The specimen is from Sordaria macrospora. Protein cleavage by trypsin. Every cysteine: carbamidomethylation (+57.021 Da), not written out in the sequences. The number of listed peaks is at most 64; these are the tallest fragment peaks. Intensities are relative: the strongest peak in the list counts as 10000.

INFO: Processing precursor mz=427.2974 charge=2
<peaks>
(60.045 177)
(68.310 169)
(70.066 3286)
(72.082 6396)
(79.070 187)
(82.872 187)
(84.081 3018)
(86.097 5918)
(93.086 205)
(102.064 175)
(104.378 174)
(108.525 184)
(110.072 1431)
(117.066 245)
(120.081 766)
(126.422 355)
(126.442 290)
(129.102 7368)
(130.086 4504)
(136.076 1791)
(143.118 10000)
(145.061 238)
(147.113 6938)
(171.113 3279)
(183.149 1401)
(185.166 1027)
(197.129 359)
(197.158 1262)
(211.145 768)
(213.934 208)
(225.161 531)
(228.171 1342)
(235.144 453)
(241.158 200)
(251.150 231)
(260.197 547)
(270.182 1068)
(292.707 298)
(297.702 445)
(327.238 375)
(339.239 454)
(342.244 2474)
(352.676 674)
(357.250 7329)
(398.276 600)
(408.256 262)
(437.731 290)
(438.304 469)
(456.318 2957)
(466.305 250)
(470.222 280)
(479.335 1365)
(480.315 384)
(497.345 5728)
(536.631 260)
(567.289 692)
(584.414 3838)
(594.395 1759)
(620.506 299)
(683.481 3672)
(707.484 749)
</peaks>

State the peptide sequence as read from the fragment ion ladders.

For the precursor at m/z 427.2974 in charge state 2+, the neutral mass is 852.580 Da.

y series | from C-terminus | start H2O + H+ (19.018):
y1 147.113: +128.095 = K
y2 260.197: +113.084 = L/I
y3 357.250: +97.053 = P
y4 456.318: +99.068 = V
y5 584.414: +128.096 = K
y6 683.481: +99.067 = V
MH+ exceeds the last y ion by 170.11, corresponding to a gap (could be A + V, or G + L/I, in either order)

Take a proton (1.007) as the start and read the b series from the N-terminus:
b2 171.113: +170.106 = a gap (could be A + V, or G + L/I, in either order)
b3 270.182: +99.069 = V
b4 398.276: +128.094 = K
b5 497.345: +99.069 = V
b6 594.395: +97.050 = P
b7 707.484: +113.089 = L/I
From the last b ion up to MH+ less water: 128.09 = K

Partial sequence: <gap 170.106>VKVPLK. L = Leu or Ile.

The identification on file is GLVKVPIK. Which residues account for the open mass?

Gap 170.106 -> GL (170.106)
Its calculated mass is 852.580 Da, and the precursor gives 852.580.

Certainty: 99%
Peak annotations: 147.113 = y1 +K, 260.197 = y2 +I, 357.250 = y3 +P, 456.318 = y4 +V, 584.414 = y5 +K, 292.707 = y5^2+, 683.481 = y6 +V, 342.244 = y6^2+, 171.113 = b2 +GL, 270.182 = b3 +V, 398.276 = b4 +K, 497.345 = b5 +V, 594.395 = b6 +P, 297.702 = b6^2+, 707.484 = b7 +I, 129.102 = y1-H2O, 130.086 = y1-NH3, 339.239 = y3-H2O, 438.304 = y4-H2O, 479.335 = b5-H2O, 480.315 = b5-NH3, 143.118 = a2, 183.149 = int PI-CO, 197.129 = int VP, 211.145 = int PI, 228.171 = int VK, 327.238 = int VKV, 70.066 = imm P, 72.082 = imm V, 84.081 = imm K-NH3, 86.097 = imm L/I